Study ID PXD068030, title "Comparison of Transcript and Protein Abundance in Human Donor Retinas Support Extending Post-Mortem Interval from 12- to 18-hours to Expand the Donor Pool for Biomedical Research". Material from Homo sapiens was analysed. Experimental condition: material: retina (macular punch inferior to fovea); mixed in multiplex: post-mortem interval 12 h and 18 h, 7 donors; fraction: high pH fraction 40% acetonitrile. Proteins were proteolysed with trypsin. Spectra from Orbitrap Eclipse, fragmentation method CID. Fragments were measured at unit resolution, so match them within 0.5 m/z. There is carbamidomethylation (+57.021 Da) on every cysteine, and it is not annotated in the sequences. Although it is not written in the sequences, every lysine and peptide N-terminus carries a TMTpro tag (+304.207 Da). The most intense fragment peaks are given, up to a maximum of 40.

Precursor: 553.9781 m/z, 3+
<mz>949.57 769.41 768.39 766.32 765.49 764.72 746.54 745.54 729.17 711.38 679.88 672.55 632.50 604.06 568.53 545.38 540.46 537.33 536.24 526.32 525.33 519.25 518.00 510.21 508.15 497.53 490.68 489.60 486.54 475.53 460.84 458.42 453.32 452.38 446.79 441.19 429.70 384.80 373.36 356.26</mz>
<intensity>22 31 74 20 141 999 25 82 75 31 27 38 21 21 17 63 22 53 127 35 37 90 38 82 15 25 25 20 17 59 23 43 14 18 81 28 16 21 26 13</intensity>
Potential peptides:
#1 LVDLFGWAHLAN | 0.99
Mods: only the fixed ones; Elemental formula: C73[13C]7H119N17[15N]2O19; Matched intensity: 63%; Bond coverage: 9 of 11; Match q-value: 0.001; From protein: Gamma-adducin (ADD3, Q9UEY8); Location: 147-158; Peptide ends: one end was not made by the enzyme; Residues the ladder does not order: L1-D3
Peak identities:
525.33 → y(5)
711.38 → y(6)
768.39 → y(7)
384.80 → y(7)²⁺
458.42 → y(8)²⁺
632.50 → b(3)
745.54 → b(4)
446.79 → b(5)²⁺
949.57 → b(6)
475.53 → b(6)²⁺
604.06 → b(8)²⁺
672.55 → b(9)²⁺
729.17 → b(10)²⁺
764.72 → b(11)²⁺
746.54 → b(4) iso1
769.41 → y(7) iso1